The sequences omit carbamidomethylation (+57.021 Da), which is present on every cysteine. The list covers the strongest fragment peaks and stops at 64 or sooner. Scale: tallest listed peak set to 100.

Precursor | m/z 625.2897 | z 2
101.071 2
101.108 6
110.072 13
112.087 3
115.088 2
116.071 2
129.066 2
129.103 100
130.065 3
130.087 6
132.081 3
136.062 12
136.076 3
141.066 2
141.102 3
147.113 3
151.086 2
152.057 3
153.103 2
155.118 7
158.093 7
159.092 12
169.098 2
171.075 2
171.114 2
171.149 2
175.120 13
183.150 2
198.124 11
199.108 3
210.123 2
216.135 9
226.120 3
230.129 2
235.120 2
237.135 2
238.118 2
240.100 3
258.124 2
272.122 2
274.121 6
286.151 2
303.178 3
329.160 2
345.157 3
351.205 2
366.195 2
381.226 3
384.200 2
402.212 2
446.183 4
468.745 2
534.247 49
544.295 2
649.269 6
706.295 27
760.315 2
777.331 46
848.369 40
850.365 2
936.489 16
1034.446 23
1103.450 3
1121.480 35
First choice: KSWAAGDACQR
Confidence in the match: very high
Mods: only the fixed ones; Chemical formula: C51H80N18O17S; Monoisotopic mass: 1248.5670 Da; Intensity explained: 60%; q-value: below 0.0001; Source protein: 2-methylcitrate dehydratase (NCU00680, Q7SHX3); Protein positions: 293-303; Organism: Neurospora crassa; Residues whose order the peaks leave open: A8-C9
Marked peaks: 101.071 -> Q immonium, 101.108 -> a1, 112.087 -> R-NH3 immonium, 129.066 -> internal AG, 158.093 -> y1-NH3, 159.092 -> W immonium, 175.120 -> y1, 198.124 -> b2-H2O, 199.108 -> b2-NH3, 216.135 -> b2, 230.129 -> internal WA-CO, 258.124 -> internal WA, 274.121 -> internal SW, 286.151 -> y2-NH3, 303.178 -> y2, 329.160 -> internal WAA, 345.157 -> internal SWA, 384.200 -> b3-H2O, 402.212 -> b3, 446.183 -> y3-NH3, 534.247 -> y4, 544.295 -> b5, 649.269 -> y5, 706.295 -> y6, 760.315 -> y7-NH3, 777.331 -> y7, 848.369 -> y8, 1034.446 -> y9, 1121.480 -> y10

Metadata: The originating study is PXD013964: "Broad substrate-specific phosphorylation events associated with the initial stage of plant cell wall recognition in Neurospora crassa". Species: Neurospora crassa. Cleaved with trypsin. Which instrument? Q Exactive.